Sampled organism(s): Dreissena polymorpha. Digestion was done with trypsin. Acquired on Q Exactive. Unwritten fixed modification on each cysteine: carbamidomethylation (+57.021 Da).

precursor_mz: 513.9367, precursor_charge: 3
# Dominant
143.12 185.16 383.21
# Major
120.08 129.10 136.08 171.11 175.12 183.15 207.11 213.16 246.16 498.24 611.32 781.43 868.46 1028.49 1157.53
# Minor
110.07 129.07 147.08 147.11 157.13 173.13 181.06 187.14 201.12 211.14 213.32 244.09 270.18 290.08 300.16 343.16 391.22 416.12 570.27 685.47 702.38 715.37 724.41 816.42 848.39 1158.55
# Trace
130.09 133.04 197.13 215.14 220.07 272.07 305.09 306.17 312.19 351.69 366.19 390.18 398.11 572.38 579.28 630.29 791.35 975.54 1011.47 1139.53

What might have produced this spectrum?
VIGIECSGIIDHAR
Conf.: 99%

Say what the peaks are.
185.16 [a(2)], 143.12 [internal IG-CO], 383.21 [y(3)], 868.46 [y(8)], 611.32 [y(5)], 781.43 [y(7)], 1028.49 [y(9)], 498.24 [y(4)], 171.11 [internal IG], 213.16 [b(2)], 1157.53 [y(10)], 175.12 [y(1)], 246.16 [y(2)], 570.27 [y(10)-H2O++], 724.41 [y(6)], 270.18 [b(3)], 300.16 [internal GIE], 290.08 [internal EC], 110.07 [imm. H], 391.22 [y(7)++], 1011.47 [y(9)-NH3], 366.19 [y(3)-NH3], 133.04 [imm. C(cam)], 1139.53 [y(10)-H2O], 272.07 [internal EC-H2O], 305.09 [internal CSG], 306.17 [y(5)++]

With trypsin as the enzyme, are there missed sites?
Count: 0.

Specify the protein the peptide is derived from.
type I protein arginine methyltransferase (DPMN_001207, A0A9D4MKI6), residues 91 to 104.